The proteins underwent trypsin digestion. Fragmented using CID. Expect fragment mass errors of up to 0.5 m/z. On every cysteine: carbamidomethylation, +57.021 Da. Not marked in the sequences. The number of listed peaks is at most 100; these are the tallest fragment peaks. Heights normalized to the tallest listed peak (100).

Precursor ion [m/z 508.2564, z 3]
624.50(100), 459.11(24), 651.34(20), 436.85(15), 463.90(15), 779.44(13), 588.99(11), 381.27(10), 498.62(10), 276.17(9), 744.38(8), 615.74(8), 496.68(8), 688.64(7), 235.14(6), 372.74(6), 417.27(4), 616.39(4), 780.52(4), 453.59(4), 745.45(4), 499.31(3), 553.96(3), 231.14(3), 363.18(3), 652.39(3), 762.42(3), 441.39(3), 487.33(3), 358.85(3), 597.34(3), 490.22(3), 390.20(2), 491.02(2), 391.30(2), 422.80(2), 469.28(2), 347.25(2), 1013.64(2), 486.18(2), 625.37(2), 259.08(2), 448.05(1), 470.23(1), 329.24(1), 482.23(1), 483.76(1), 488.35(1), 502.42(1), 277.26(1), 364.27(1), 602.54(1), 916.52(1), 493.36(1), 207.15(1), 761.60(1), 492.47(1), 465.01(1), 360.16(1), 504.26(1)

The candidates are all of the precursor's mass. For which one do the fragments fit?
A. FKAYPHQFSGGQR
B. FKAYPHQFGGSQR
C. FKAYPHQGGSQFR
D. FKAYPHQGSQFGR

Best fit: A
Matched b and y ions by option: 18 for A, 15 for B, 16 for C and 15 for D.

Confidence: 99%
Matched peaks:
- 417.27: y4
- 651.34: y6
- 779.44: y7
- 390.20: y7 2+
- 459.11: y8 2+
- 588.99: y10 2+
- 624.50: y11 2+
- 688.64: y12 2+
- 276.17: b2
- 347.25: b3
- 744.38: b6
- 372.74: b6 2+
- 436.85: b7 2+
- 553.96: b9 2+
- 487.33: y5-NH3
- 381.27: y7-H2O 2+
- 615.74: y11-NH3 2+ or y11-H2O 2+
- 652.39: y6 isotope
- 745.45: b6 isotope
- 780.52: y7 isotope